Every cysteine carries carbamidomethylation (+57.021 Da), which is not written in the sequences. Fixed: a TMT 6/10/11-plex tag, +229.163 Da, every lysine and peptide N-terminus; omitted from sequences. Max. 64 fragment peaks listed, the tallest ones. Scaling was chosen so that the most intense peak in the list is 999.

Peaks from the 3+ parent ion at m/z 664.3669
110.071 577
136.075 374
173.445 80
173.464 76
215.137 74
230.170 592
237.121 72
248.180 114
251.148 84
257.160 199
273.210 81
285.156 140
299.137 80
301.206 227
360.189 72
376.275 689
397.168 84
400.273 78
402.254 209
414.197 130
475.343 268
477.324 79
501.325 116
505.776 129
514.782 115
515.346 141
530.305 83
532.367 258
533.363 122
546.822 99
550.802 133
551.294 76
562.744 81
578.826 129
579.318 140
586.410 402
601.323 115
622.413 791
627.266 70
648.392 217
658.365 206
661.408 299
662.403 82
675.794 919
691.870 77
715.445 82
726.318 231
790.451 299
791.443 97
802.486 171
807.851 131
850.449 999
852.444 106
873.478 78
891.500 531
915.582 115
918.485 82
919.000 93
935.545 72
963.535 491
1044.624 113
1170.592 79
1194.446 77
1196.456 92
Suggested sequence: AVTFSDLHTEEGVK, 99%
Modifications: only the fixed ones; Chemical formula: C83[13C]8H145N19[15N]2O28; Share of listed intensity explained: 52%; Backbone bonds with an ion: 12 of 13; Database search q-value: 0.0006; Residues whose order the peaks leave open: S5-D6
Matched peaks: 110.071 imm. H, 230.170 tag ion, 251.148 int LH, 273.210 a1, 301.206 b1, 376.275 y1, 400.273 b2, 475.343 y2, 501.325 b3, 505.776 y7-H2O^2+, 514.782 y7^2+, 515.346 y3-NH3, 532.367 y3, 550.802 b8^2+, 601.323 b9^2+, 648.392 b4, 658.365 precursor-H2O^3+, 661.408 y4, 790.451 y5, 850.449 b6, 873.478 y6-H2O, 891.500 y6, 935.545 a7, 963.535 b7

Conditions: Source organism: Arabidopsis thaliana. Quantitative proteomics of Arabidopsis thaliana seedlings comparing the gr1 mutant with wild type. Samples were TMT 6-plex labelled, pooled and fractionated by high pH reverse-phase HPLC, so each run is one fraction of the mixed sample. Sample details: material: seedling. Proteolysis: trypsin. Spectra were recorded on Q Exactive using HCD fragmentation.